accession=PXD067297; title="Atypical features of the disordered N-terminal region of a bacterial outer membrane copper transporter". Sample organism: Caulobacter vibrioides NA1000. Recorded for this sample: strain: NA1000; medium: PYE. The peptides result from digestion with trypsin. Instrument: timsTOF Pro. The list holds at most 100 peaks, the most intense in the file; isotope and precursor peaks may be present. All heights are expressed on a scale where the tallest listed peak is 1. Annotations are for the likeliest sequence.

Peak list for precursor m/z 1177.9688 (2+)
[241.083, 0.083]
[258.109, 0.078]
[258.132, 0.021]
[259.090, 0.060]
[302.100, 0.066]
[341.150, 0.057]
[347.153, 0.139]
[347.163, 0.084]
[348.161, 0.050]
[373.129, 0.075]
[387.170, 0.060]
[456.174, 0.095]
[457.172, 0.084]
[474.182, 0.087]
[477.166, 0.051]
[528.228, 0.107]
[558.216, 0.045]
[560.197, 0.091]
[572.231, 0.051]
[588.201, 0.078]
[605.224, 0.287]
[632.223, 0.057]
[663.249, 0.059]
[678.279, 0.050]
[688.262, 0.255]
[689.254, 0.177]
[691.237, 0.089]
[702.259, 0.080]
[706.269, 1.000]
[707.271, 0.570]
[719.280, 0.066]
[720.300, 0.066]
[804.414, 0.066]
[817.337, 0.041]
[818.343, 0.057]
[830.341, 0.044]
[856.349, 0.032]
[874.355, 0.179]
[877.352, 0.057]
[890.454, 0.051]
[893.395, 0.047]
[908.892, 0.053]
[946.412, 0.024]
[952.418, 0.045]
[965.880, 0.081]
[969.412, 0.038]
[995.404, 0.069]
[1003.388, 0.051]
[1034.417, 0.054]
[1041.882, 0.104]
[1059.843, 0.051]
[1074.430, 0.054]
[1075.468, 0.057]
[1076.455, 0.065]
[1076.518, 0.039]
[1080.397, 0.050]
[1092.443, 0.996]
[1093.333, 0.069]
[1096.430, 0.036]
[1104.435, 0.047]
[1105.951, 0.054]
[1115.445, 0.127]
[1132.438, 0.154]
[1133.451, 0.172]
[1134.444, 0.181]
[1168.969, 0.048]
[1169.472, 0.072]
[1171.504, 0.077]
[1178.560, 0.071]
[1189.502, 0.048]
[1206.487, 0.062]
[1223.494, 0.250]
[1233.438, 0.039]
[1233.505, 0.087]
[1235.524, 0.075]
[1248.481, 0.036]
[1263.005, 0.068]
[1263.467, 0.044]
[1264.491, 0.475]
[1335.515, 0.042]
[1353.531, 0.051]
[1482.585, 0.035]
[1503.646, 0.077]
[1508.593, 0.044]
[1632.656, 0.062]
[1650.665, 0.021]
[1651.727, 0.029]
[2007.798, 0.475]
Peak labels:
347.153 y3
719.280 y7
995.404 y9
1092.443 y10
1223.494 y11
2007.798 y18
477.166 b4
605.224 b5
706.269 b6
874.355 b8
1003.388 b9
1132.438 b10
1263.467 b11
258.109 y2-H2O
259.090 y2-NH3
702.259 y7-NH3
1074.430 y10-H2O
1335.515 y12-NH3
1632.656 y15-NH3
588.201 b5-NH3
688.262 b6-H2O
689.254 b6-NH3
856.349 b8-H2O
1168.969 parent-H2O++
474.182 int TDEQ
558.216 int PAEEM
707.271 b6 13C
1133.451 b10 13C
1169.472 parent-H2O++ 13C
Sequence: MTDEQTPAEEMPFEADDAAQE
Match confidence: near certain, 99%
Precursor mass error: +1.2 ppm
Share of listed intensity explained: 58%
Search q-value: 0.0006
Taxon: Caulobacter vibrioides
Observed mass: 2353.923 Da
Specificity: one end was not made by the enzyme
Residues whose order the peaks leave open: M1-D3, P7-A8, F13-E14, A15-A18, A19-E21